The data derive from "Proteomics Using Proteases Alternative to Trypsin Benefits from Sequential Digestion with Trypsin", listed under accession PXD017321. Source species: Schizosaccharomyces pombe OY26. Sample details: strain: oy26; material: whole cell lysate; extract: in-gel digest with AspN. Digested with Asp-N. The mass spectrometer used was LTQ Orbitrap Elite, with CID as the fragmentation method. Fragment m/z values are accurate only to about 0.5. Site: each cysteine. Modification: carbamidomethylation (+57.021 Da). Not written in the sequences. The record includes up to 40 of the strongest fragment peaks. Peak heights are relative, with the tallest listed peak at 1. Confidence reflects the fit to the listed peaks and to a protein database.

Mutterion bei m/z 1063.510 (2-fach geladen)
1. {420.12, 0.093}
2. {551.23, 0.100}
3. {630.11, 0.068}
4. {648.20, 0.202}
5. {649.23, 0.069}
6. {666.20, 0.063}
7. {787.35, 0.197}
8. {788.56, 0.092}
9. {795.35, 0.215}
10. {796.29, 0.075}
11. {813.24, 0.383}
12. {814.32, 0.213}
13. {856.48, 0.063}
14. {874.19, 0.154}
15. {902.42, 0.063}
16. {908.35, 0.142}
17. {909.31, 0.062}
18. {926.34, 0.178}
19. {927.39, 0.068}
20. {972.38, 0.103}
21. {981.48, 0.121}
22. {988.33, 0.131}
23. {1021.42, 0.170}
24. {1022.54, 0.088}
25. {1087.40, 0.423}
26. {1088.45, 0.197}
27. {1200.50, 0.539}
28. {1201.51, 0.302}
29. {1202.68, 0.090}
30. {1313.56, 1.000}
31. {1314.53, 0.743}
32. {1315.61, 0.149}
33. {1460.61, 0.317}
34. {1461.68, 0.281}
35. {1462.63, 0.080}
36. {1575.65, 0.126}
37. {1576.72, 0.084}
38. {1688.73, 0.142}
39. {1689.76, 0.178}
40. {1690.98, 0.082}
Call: DRSNQGESNVLIFDLGGGTF
Confidence: 99%
Chemical formula: C91H140N26O33
Matched intensity: 87%
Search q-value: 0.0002
Protein match: Probable heat shock protein ssa2 (ssa2, O59855)
Protein positions: 184-203
Taxon: Schizosaccharomyces pombe
Precursor neutral mass: 2125.005 Da
Explained peaks: 420.12 (y5-H2O), 551.23 (y6), 630.11 (a6), 648.20 (y7-H2O), 666.20 (y7), 787.35 (b7), 795.35 (y8-H2O), 813.24 (y8), 814.32 (y8 M+1), 874.19 (b8), 902.42 (b17^2), 908.35 (y9-H2O), 926.34 (y9), 927.39 (y9 M+1), 988.33 (b9), 1021.42 (y10-H2O), 1022.54 (y10-H2O M+1), 1087.40 (b10), 1088.45 (b10 M+1), 1200.50 (b11), 1201.51 (b11 M+1), 1313.56 (b12), 1314.53 (b12 M+1), 1460.61 (b13), 1461.68 (b13 M+1), 1575.65 (b14), 1576.72 (b14 M+1), 1688.73 (b15), 1689.76 (b15 M+1)